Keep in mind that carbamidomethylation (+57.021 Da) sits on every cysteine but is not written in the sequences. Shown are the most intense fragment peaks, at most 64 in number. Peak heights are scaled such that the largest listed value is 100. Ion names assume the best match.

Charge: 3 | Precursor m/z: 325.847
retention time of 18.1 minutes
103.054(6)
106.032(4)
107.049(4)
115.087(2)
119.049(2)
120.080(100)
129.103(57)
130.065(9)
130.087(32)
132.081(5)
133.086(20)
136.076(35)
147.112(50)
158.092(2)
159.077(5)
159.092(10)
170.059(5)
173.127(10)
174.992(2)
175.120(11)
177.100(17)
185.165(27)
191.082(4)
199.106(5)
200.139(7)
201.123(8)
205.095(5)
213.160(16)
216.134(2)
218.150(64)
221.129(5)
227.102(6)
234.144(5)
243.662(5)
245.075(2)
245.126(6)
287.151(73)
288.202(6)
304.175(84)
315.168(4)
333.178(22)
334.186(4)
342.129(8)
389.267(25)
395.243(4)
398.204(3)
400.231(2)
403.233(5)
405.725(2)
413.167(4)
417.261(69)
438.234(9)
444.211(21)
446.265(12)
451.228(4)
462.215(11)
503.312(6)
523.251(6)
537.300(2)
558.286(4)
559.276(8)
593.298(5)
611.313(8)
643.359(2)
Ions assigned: imm. F at 120.080; y1-H2O at 129.103; y1-NH3 at 130.087; y1 at 147.112; internal PE-CO at 199.106; y2-H2O at 200.139; y2-NH3 at 201.123; y2 at 218.150; internal PE at 227.102; internal EN(deam) at 245.075; b2-NH3 at 287.151; b2 at 304.175; y3-H2O at 315.168; y3 at 333.178; internal PEN(deam) at 342.129; a3 at 389.267; b3-NH3 at 400.231; y7-H2O^2+ at 405.725; internal PEN(deam)A at 413.167; b3 at 417.261; y4-H2O at 444.211; y4 at 462.215; y5 at 559.276; b5 at 643.359
Proposed sequence: FRLPEN(deam)AK, secure, 99%
Modified residues: deamidation on N6 | Theoretical neutral mass: 974.5185 Da | Share of listed intensity explained: 69% | Order not fixed by the main ion series: F1-R2

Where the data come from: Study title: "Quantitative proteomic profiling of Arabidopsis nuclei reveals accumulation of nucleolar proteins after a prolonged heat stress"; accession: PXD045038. The biological material was derived from Arabidopsis thaliana. Digestion enzyme: trypsin. Instrument used: Q Exactive Plus.